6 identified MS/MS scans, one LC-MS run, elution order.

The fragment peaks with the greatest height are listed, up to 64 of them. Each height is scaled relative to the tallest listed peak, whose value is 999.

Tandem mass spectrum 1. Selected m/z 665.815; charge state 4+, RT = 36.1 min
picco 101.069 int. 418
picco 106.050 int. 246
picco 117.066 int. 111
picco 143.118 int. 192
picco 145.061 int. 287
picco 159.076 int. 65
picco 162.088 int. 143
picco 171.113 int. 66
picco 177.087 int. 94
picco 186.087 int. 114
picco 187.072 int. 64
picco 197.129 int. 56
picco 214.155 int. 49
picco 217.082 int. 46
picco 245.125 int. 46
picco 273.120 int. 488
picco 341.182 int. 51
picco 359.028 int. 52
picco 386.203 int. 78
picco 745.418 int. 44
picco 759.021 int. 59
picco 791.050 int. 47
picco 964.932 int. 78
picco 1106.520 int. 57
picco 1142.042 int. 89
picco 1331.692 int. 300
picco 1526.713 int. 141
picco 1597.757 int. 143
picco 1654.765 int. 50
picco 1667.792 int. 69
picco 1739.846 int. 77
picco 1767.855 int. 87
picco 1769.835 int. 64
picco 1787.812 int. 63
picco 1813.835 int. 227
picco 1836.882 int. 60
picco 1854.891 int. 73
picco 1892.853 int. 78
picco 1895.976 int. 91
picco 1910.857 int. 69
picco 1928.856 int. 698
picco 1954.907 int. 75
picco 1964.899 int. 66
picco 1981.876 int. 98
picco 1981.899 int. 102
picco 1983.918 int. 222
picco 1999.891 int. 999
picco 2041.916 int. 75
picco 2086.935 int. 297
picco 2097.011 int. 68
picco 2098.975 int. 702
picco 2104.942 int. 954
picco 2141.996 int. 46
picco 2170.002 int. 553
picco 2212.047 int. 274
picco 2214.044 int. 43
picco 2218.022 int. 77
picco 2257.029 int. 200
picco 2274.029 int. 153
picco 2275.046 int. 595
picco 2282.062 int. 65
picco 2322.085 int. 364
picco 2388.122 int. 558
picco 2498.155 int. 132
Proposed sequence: SGQLGLPDEENRRESKDQLSEDAS, probability 90%
PTMs: none; From protein: Secretogranin-2 (Scg2, Q03517); Protein positions: 287-310; Protein's organism: Mus musculus
What each peak is: 106.050 [y1]; 117.066 [a2]; 145.061 [b2]; 159.076 [y2-H2O]; 177.087 [y2]; 245.125 [a3]; 273.120 [b3]; 386.203 [b4]; 759.021 [y20+++]; 1892.853 [y16]; 2086.935 [y18-H2O]; 2104.942 [y18]; 2218.022 [y19]; 2257.029 [y20-H2O]; 2275.046 [y20]; 2388.122 [y21]

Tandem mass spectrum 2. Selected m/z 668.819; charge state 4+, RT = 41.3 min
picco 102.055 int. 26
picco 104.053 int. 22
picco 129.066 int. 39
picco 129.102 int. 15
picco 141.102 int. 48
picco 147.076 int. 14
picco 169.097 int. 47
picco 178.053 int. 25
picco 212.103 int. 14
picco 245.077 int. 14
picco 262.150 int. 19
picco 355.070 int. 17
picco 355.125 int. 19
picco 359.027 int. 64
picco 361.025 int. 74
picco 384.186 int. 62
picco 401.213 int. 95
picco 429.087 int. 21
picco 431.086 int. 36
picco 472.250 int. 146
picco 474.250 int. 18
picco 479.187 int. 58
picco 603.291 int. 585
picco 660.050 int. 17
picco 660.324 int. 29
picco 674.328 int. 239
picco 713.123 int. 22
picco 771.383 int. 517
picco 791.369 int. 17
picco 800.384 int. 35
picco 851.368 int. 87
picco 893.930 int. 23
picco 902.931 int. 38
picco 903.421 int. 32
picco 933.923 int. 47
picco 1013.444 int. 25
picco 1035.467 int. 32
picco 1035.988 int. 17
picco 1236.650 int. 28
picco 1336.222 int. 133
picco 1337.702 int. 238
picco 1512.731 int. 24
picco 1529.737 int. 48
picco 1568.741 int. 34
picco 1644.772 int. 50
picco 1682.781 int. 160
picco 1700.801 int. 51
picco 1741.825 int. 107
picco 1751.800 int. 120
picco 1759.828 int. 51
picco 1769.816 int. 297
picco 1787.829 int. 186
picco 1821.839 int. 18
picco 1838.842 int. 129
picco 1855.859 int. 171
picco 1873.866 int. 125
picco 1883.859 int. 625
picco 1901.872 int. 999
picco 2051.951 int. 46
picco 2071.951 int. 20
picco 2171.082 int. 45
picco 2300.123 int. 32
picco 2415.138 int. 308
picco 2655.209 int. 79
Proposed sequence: EQDEMRLELQRSANSNPAMAPRE, probability 90%
PTMs: none
What each peak is: 102.055 [a1]; 104.053 [M immonium]; 141.102 [internal PA-CO]; 169.097 [internal PA]; 212.103 [internal NP]; 245.077 [internal DE]; 355.125 [b3-H2O]; 384.186 [y3-NH3]; 401.213 [y3]; 472.250 [y4]; 603.291 [y5]; 674.328 [y6]; 771.383 [y7]; 1568.741 [b13-H2O]; 1682.781 [b14-H2O]; 1700.801 [b14]; 1759.828 [a15]; 1769.816 [b15-H2O]; 1787.829 [b15]; 1873.866 [a16]; 1883.859 [b16-H2O]; 1901.872 [b16]; 2051.951 [b18-H2O]; 2171.082 [y19]; 2300.123 [y20]; 2415.138 [y21]

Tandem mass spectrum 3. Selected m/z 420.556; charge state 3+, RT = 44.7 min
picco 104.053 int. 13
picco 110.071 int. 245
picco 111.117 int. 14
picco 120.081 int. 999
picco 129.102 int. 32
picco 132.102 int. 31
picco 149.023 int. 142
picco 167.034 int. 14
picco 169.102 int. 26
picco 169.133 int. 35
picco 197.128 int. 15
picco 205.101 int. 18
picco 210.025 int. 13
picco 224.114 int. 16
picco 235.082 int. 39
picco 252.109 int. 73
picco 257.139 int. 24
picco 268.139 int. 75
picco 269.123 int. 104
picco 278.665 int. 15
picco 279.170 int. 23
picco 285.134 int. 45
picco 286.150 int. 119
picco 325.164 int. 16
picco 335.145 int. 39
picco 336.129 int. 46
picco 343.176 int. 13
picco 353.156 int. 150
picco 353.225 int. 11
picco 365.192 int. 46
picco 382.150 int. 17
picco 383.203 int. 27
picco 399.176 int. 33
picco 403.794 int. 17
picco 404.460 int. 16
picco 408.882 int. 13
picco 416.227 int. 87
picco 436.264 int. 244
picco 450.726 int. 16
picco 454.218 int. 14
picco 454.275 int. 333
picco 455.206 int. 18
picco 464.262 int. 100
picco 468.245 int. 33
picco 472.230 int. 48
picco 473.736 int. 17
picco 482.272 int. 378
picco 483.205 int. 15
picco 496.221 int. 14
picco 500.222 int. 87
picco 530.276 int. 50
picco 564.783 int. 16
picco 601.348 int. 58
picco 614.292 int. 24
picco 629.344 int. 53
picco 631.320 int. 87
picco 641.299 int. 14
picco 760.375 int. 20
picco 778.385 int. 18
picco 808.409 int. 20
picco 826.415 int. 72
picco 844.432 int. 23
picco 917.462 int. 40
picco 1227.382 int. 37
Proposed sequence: ERPVFTNHFL, probability 99%
PTMs: none
What each peak is: 110.071 [H immonium]; 120.081 [F immonium]; 132.102 [y1]; 169.133 [internal PV-CO]; 197.128 [internal PV]; 224.114 [internal NH-CO]; 252.109 [internal NH]; 257.139 [internal HF-CO]; 268.139 [b2-H2O]; 269.123 [b2-NH3]; 279.170 [y2]; 285.134 [internal HF]; 286.150 [b2]; 335.145 [internal TNH-H2O]; 353.156 [internal TNH]; 365.192 [b3-H2O]; 383.203 [b3]; 399.176 [internal NHF]; 416.227 [y3]; 454.275 [a4]; 464.262 [b4-H2O]; 482.272 [b4]; 500.222 [internal FTNH]; 530.276 [y4]; 564.783 [b9++]; 601.348 [a5]; 614.292 [y5-NH3]; 629.344 [b5]; 631.320 [y5]; 760.375 [y6-H2O]; 778.385 [y6]; 826.415 [b7-H2O]; 844.432 [b7]

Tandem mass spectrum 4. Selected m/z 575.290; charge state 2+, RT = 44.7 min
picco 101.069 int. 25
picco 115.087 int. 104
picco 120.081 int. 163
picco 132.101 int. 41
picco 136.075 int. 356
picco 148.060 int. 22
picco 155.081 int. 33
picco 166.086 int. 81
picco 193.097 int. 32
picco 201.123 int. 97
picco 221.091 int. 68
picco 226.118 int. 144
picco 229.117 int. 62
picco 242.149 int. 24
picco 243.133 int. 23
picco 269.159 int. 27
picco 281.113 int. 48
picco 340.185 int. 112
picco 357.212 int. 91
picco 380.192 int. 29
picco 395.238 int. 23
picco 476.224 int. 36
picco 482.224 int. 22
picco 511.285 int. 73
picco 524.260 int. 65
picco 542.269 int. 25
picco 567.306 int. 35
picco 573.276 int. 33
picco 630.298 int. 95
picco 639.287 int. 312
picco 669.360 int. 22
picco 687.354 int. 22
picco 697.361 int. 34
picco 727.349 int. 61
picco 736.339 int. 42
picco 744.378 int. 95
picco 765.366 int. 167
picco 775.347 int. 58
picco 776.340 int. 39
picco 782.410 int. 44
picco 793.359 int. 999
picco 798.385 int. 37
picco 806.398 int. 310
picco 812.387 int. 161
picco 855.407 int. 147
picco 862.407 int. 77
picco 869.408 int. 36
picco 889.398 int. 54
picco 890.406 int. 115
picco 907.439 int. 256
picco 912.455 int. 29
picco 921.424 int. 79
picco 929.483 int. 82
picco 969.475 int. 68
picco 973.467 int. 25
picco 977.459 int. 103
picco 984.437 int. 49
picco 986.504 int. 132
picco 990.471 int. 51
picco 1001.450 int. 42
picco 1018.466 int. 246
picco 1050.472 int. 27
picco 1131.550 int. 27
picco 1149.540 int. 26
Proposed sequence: YGFRDPGPQL, probability 99%
PTMs: none; From protein: Chromogranin-A (Chga, P26339); Protein positions: 393-402; Protein's organism: Mus musculus
What each peak is: 101.069 [Q immonium]; 120.081 [F immonium]; 132.101 [y1]; 136.075 [Y immonium]; 155.081 [internal PG]; 193.097 [a2]; 221.091 [b2]; 226.118 [internal PQ]; 242.149 [y2-H2O]; 243.133 [y2-NH3]; 340.185 [y3-NH3]; 357.212 [y3]; 380.192 [internal PGPQ]; 476.224 [internal GFRD]; 511.285 [y5]; 524.260 [b4]; 639.287 [b5]; 736.339 [b6]; 765.366 [a7]; 775.347 [b7-H2O]; 776.340 [b7-NH3]; 782.410 [y7]; 793.359 [b7]; 890.406 [b8]; 912.455 [y8-NH3]; 929.483 [y8]; 969.475 [y9-NH3]; 986.504 [y9]; 990.471 [a9]; 1001.450 [b9-NH3]; 1018.466 [b9]

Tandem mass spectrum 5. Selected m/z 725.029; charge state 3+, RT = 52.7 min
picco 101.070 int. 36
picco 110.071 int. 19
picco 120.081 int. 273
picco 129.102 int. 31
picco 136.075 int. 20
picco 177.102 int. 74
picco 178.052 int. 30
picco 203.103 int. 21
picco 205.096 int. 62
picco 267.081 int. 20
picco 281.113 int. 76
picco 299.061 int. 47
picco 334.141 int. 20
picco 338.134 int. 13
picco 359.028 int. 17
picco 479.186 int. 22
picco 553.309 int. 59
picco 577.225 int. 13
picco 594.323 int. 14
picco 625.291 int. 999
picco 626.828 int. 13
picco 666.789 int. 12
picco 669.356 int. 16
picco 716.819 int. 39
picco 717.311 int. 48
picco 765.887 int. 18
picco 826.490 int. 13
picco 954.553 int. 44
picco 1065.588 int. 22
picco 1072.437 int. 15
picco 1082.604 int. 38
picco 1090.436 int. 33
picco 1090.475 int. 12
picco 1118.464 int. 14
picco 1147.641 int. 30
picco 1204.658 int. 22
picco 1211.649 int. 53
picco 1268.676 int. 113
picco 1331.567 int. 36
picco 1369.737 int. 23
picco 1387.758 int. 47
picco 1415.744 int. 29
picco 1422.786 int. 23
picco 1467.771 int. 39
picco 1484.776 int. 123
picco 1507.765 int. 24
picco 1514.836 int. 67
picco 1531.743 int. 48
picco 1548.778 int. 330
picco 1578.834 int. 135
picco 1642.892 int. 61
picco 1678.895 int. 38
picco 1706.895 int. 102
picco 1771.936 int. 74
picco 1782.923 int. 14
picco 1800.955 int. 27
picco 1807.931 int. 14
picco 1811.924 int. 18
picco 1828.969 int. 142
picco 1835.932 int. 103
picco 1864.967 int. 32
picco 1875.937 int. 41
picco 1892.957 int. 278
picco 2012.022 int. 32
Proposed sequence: (-17.03)-QLERDPRIKM(+15.99)ALQQEGFD, probability 90%
PTMs: cyclisation to pyroglutamate on the N-terminus and oxidation on M10; From protein: Neuroendocrine convertase 2 (Pcsk2, P21661); Protein positions: 87-104; Protein's organism: Mus musculus
What each peak is: 101.070 [Q immonium]; 120.081 [F immonium]; 177.102 [internal GF-CO]; 205.096 [internal GF]; 281.113 [y2]; 334.141 [internal EGF]; 338.134 [y3]; 577.225 [y5-H2O]; 625.291 [b5]; 669.356 [b11++]; 765.887 [y13-H2O++]; 1484.776 [y13-CH4SO]; 1514.836 [b13-CH4SO]; 1531.743 [y13-NH3]; 1548.778 [y13]; 1578.834 [b13]; 1642.892 [b14-CH4SO]; 1678.895 [a14]; 1706.895 [b14]; 1771.936 [b15-CH4SO]; 1807.931 [a15]; 1828.969 [b16-CH4SO]; 1835.932 [b15]; 1864.967 [a16]; 1875.937 [b16-NH3]; 1892.957 [b16]

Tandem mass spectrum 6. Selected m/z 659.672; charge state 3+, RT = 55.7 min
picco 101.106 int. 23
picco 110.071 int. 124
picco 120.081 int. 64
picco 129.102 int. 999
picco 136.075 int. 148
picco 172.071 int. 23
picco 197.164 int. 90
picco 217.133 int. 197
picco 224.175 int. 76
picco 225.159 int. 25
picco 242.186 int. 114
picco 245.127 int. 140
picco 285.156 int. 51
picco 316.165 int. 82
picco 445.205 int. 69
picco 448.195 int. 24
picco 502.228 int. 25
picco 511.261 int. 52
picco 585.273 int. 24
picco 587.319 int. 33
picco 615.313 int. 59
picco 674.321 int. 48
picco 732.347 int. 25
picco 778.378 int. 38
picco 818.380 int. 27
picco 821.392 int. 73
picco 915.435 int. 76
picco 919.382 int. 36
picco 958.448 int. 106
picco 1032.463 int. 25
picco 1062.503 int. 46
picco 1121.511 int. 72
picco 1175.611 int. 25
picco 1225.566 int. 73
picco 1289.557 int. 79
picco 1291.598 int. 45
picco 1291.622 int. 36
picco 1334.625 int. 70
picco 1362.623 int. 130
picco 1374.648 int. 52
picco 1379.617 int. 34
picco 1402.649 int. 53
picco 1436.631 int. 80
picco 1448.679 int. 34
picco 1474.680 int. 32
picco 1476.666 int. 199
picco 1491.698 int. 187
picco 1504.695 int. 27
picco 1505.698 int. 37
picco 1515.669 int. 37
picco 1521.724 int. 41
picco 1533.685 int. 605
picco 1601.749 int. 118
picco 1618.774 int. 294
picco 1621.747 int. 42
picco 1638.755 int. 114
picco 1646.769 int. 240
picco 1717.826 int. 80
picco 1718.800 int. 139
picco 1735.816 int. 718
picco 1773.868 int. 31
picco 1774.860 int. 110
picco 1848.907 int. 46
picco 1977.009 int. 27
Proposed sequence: KLPFAEGLYHFYHNGLA, probability 99%
PTMs: none
What each peak is: 101.106 [a1]; 110.071 [H immonium]; 120.081 [F immonium]; 136.075 [Y immonium]; 224.175 [b2-H2O]; 225.159 [b2-NH3]; 242.186 [b2]; 285.156 [internal NGL]; 316.165 [internal PFA]; 445.205 [internal PFAE]; 448.195 [internal YHF]; 502.228 [internal PFAEG]; 511.261 [y5]; 615.313 [internal PFAEGL]; 674.321 [y6]; 821.392 [y7]; 958.448 [y8]; 1121.511 [y9]; 1291.622 [y11]; 1402.649 [y12-H2O]; 1474.680 [y13-NH3]; 1491.698 [y13]; 1621.747 [y14-NH3]; 1638.755 [y14]; 1717.826 [b14]; 1718.800 [y15-NH3]; 1735.816 [y15]; 1774.860 [b15]; 1848.907 [y16]

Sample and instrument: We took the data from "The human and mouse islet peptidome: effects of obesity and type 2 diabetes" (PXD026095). The study covers Homo sapiens and Mus musculus. These are peptides measured without any protease digest. Spectra were acquired on Q Exactive.